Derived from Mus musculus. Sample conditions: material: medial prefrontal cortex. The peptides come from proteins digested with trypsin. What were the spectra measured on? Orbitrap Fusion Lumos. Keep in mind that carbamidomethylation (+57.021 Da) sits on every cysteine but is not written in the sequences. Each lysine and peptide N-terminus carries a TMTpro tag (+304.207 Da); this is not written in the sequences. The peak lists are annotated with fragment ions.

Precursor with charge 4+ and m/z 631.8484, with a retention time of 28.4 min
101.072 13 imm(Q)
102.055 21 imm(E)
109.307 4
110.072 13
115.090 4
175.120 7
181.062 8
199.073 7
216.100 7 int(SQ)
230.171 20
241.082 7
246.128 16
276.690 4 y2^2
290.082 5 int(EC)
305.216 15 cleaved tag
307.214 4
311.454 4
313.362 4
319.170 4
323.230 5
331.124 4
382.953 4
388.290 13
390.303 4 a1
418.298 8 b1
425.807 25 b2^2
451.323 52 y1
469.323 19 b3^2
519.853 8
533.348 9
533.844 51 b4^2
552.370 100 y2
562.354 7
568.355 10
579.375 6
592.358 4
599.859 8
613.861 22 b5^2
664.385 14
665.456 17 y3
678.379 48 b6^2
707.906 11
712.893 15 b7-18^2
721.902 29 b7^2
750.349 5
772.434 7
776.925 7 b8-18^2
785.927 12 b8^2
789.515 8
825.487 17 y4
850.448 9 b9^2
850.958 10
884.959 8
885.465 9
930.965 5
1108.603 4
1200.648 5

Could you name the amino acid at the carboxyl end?
Lysine, written K.

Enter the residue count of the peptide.
The peptide has 13 residues.

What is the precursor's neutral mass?
2523.364 Da, the result of (m/z minus 1.00728) times 4.

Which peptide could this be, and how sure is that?
- LKSECESQECITK (99%)

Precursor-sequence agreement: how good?
Calculated m/z: 631.8446; error: +6.0 ppm.

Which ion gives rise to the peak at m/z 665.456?
It is y3 at m/z 665.456: the last 3 residues (ITK), charge 1+.

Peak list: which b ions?
b1, b2, b3, b4, b5, b6, b7, b8 and b9.